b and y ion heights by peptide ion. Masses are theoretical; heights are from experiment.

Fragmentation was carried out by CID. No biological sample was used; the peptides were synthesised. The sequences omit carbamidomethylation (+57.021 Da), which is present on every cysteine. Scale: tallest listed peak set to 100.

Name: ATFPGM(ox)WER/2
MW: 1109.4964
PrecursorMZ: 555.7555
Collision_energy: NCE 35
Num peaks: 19
173.092 1 b2
175.119 1 y1
304.162 1 y2
319.142 1 y4²⁺
320.160 1 b3
396.179 46 y6²⁺
417.213 1 b4
469.713 100 y7²⁺
474.235 1 b5
490.241 2 y3
520.237 2 y8²⁺
621.270 1 b6
637.276 1 y4
694.298 4 y5
791.350 66 y6
807.349 1 b7
936.392 1 b8
938.419 7 y7
1039.467 1 y8

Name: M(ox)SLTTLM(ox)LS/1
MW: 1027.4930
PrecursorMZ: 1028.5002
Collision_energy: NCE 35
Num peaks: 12
348.159 5 b3
366.169 5 y3
449.206 3 b4
479.253 9 y4
550.254 7 b5
580.301 13 y5
663.338 28 b6
681.349 19 y6
794.433 11 y7
810.374 37 b7
881.465 2 y8
923.458 100 b8

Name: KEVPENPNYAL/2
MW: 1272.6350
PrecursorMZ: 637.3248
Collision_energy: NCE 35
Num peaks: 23
203.139 4 y2
258.145 3 b2
292.158 1 b5²⁺
349.179 1 b6²⁺
357.213 38 b3
366.202 1 y3
454.266 1 b4
454.727 1 b8²⁺
480.245 1 y4
536.259 19 b9²⁺
571.777 100 b10²⁺
577.298 29 y5
583.309 7 b5
691.341 8 y6
697.352 24 b6
794.404 1 b7
820.384 1 y7
908.447 5 b8
917.436 60 y8
1016.505 2 y9
1071.510 21 b9
1142.548 5 b10
1145.547 3 y10

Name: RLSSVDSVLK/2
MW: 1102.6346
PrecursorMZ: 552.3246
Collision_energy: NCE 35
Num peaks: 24
260.197 28 y2
270.192 2 b2
272.166 1 b5²⁺
281.166 1 y5²⁺
329.680 1 b6²⁺
357.224 1 b3
359.265 5 y3
373.196 6 b7²⁺
374.216 1 y7²⁺
422.730 2 b8²⁺
444.257 3 b4
446.297 85 y4
474.274 1 y9²⁺
479.272 2 b9²⁺
543.325 58 b5
561.324 3 y5
658.352 100 b6
660.393 3 y6
745.384 21 b7
747.425 1 y7
834.457 3 y8
844.452 89 b8
947.541 5 y9
957.536 86 b9

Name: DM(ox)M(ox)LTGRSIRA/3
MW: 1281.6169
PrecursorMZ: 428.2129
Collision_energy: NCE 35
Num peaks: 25
180.124 1 y3²⁺
223.640 1 y4²⁺
246.156 6 y2
263.070 13 b2
301.690 1 y5²⁺
330.201 27 y6²⁺
359.240 2 y3
380.725 41 y7²⁺
410.105 13 b3
419.183 6 b7²⁺
437.267 62 y8²⁺
446.272 3 y4
462.699 1 b8²⁺
510.785 100 y9²⁺
519.241 1 b9²⁺
523.189 4 b4
584.302 2 y10²⁺
597.292 1 b10²⁺
602.373 1 y5
624.237 2 b5
659.395 1 y6
681.258 1 b6
873.526 1 y8
1020.562 1 y9
1037.475 1 b9

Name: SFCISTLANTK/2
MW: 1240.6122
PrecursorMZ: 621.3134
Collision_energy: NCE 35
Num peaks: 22
235.108 11 b2
248.160 6 y2
324.190 1 y6²⁺
362.203 41 y3
367.706 1 y7²⁺
395.138 36 b3
424.248 1 y8²⁺
433.241 51 y4
504.263 97 y9²⁺
508.222 34 b4
546.325 20 y5
577.797 10 y10²⁺
595.254 15 b5
647.372 25 y6
696.302 5 b6
734.404 100 y7
809.386 16 b7
847.488 50 y8
880.423 24 b8
994.466 10 b9
1007.519 42 y9
1095.514 6 b10